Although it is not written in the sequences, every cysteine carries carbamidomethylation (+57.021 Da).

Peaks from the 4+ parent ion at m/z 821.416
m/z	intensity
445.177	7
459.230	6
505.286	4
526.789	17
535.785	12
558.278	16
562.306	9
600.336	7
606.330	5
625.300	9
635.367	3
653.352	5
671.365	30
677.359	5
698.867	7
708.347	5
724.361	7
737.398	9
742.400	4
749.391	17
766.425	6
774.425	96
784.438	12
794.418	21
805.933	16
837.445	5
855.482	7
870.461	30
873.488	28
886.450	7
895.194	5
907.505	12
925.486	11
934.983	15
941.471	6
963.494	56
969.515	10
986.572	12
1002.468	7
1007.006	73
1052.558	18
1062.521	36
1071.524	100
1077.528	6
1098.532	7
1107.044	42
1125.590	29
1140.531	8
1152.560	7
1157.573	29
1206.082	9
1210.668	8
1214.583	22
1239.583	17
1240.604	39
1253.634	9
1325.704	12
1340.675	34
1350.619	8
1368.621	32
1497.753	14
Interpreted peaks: 505.286 y5; 558.278 b7; 606.330 y6; 653.352 b8-H2O; 671.365 b8; 677.359 y7; 698.867 y14^2; 749.391 y15^2; 766.425 b9-H2O; 774.425 y8; 784.438 b9; 805.933 y16^2; 855.482 b10; 870.461 y17^2; 873.488 y9; 934.983 y18^2; 963.494 y19^2; 969.515 b11; 986.572 y10; 1007.006 y20^2; 1052.558 b12-H2O; 1062.521 y21-H2O^2; 1071.524 y21^2; 1098.532 y22-NH3^2; 1107.044 y22^2; 1140.531 b24-NH3^2; 1157.573 y23^2; 1206.082 y24-NH3^2; 1210.668 y12; 1214.583 y24^2; 1253.634 b14-NH3; 1325.704 y13; 1340.675 b15-NH3; 1497.753 y15
Likeliest peptide: LAGGAGMILANTAESGEELTADSHLVPATMVGAK - 99%
Molecular formula: C139H232N38O49S2
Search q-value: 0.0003
Observed mass: 3281.635 Da
Order not shown by the fragments: L1-M7, S23-H24, M30-K34

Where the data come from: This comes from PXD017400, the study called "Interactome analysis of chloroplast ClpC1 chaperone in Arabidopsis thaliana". Organism: Arabidopsis thaliana. The proteins were cleaved with trypsin. Measurements were performed with Q Exactive as the instrument.